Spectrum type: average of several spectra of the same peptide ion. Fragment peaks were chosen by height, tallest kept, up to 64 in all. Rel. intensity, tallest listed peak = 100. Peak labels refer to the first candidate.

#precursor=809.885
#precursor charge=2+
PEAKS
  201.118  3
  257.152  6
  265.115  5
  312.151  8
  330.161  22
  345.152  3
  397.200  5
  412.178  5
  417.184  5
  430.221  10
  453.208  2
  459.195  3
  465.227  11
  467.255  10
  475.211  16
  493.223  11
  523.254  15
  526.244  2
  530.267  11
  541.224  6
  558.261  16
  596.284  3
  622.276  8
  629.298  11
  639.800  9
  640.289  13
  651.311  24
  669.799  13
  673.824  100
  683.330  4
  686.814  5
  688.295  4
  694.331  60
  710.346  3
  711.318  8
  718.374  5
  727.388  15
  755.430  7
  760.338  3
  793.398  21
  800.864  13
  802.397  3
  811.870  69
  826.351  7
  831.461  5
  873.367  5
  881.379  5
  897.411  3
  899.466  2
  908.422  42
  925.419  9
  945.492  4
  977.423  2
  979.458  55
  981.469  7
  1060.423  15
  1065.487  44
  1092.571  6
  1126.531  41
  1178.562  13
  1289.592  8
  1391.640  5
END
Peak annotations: 201.118 is a2, 265.115 is internal-TY, 312.151 is b3-18, 330.161 is b3, 397.200 is y3, 412.178 is internal-TYF, 465.227 is a4, 475.211 is b4-18, 493.223 is b4, 526.244 is y4, 541.224 is internal-ETYF, 622.276 is b5-18, 640.289 is b5, 683.330 is a6, 686.814 is y12-18(2+), 694.331 is y6, 711.318 is b6, 760.338 is y13(2+), 793.398 is y7, 800.864 is p-18(2+), 826.351 is b7, 897.411 is a8, 908.422 is y8, 925.419 is b8, 979.458 is y9, 1126.531 is y10, 1289.592 is y11
Assignment: VETYFADVPAESYK
Probability correct: 0.99
Modifications: none; Elemental formula: C75H107N15O25; Theoretical neutral mass: 1617.7563 Da; Share of listed intensity explained: 46%

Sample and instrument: The sample was sourced from Zea mays. The data were collected using CID fragmentation.